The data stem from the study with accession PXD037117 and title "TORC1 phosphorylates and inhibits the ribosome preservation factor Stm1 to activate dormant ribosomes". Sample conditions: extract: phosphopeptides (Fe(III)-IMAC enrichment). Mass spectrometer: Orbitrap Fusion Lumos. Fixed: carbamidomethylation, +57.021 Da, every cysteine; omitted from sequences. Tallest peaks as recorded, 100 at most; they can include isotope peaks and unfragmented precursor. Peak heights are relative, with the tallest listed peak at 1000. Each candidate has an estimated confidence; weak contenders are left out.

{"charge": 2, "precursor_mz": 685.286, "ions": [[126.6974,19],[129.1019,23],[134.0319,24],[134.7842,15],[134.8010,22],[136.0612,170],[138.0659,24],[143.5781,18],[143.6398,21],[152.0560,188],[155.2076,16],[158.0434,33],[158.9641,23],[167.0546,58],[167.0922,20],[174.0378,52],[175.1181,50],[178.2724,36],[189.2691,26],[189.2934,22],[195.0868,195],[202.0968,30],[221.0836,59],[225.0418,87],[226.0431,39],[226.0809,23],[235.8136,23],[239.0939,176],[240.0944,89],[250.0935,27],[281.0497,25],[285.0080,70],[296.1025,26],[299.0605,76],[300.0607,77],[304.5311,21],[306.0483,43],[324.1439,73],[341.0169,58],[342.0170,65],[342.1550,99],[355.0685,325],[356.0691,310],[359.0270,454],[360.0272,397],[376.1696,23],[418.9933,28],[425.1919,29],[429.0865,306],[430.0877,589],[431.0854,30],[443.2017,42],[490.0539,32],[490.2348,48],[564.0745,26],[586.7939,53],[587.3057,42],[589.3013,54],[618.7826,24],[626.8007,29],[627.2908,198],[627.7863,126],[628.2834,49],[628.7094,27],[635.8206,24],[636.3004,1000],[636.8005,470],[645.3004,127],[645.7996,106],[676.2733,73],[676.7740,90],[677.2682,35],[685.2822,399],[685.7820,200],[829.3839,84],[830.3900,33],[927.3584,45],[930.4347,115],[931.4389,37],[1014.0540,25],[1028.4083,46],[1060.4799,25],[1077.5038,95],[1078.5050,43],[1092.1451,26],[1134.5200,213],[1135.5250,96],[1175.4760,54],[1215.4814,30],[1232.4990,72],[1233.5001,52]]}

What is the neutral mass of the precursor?
The expression (m/z − 1.00728) × 2 evaluates to 1368.557 Da.

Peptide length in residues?
12 residues long.

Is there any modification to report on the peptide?
Yes. Modification list: phosphorylation on S7.

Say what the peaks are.
175.12 y1, 490.23 y4, 589.30 y5, 927.36 y8, 1028.41 y9, 1175.48 y10, 1232.50 y11, 195.09 b2, 342.16 b3, 443.20 b4, 829.38 y8-H3PO4, 930.43 y9-H3PO4, 1077.50 y10-H3PO4, 1134.52 y11-H3PO4, 1215.48 y11-NH3, 324.14 b3-H2O, 425.19 b4-H2O, 167.09 a2, 636.30 precursor-H3PO4²⁺, 676.27 precursor-H2O²⁺, 676.77 precursor-NH3²⁺, 685.28 precursor²⁺, 636.80 precursor-H3PO4²⁺ iso1, 677.27 precursor-NH3²⁺ iso1, 685.78 precursor²⁺ iso1, 830.39 y8-H3PO4 iso1, 931.44 y9-H3PO4 iso1, 1078.51 y10-H3PO4 iso1, 1135.53 y11-H3PO4 iso1, 1233.50 y11 iso1

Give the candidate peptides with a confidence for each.
1) HGFTGNS(ph)VNNSR, 98%

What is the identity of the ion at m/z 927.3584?
The ion y8 accounts for m/z 927.3584: the last 8 residues (GNSVNNSR), charge 1+.

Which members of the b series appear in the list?
b2, b3 and b4.